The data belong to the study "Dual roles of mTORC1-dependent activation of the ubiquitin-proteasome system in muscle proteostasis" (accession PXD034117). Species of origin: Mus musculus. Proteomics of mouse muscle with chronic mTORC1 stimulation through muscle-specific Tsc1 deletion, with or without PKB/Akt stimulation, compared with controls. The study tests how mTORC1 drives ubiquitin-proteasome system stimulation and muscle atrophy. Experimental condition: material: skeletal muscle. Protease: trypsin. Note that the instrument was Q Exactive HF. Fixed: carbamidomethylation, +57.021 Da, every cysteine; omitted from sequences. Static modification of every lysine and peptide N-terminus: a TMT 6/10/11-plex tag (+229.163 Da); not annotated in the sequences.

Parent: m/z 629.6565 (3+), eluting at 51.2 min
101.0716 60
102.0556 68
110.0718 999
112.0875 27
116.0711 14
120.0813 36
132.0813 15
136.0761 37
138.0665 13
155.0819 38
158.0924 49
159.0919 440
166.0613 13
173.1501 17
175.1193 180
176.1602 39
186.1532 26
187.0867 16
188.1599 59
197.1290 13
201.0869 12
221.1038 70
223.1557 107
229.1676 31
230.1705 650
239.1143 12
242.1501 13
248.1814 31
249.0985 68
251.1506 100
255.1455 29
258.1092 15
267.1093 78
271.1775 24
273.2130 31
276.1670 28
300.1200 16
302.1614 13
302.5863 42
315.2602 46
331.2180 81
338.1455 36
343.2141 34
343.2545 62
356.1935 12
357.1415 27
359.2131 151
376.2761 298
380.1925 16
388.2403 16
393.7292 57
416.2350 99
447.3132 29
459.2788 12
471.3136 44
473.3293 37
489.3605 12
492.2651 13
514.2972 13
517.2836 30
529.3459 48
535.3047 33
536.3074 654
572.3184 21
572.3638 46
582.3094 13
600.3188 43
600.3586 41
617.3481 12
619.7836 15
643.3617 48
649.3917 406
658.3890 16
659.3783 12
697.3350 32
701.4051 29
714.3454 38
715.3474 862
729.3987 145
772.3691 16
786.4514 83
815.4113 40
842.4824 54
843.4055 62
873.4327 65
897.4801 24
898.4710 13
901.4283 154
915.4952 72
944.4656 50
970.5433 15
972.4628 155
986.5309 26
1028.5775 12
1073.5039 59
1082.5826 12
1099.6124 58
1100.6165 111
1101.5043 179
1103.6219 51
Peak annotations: y1 at 376.2761, y2 at 536.3074, y3 at 649.3917, y4 at 786.4514, y4++ at 393.7292, y5 at 915.4952, y6 at 986.5309, b1 at 359.2131, b2 at 416.2350, b4 at 600.3188, b5 at 715.3474, b6 at 901.4283, b7 at 972.4628, b8 at 1101.5043, b9++ at 619.7836, y5-H2O at 897.4801, y5-NH3 at 898.4710, b4-H2O at 582.3094, b5-H2O at 697.3350, a1 at 331.2180, a2 at 388.2403, a6 at 873.4327, a7 at 944.4656, int. GP at 155.0819, int. AE at 201.0869, int. HL-CO at 223.1557, int. EH-CO at 239.1143, int. EH-H2O at 249.0985, int. HL at 251.1506, int. EH at 267.1093, int. PSD at 300.1200, int. AEH at 338.1455, int. GPSD at 357.1415, int. EHL at 380.1925, E immonium at 102.0556, H immonium at 110.0718, W immonium at 159.0919, cleaved tag at 230.1705
Proposed sequence: EGPSDWAEHLCK (99%)
Elemental formula: C77[13C]8H129N19[15N]2O25S
Monoisotopic mass: 1885.9398 Da
Bond coverage: 10 of 11
Measured neutral mass: 1885.948 Da
Order taken from the database: P3-S4
Further peaks fit a co-eluting peptide: LQEEIQLR/2 at m/z 629.37, with y1 at 175.1193, b2 at 471.3136, y4 at 529.3459, b3 at 600.3586, y5 at 658.3890, b4 at 729.3987, b5 at 842.4824, b6 at 970.5433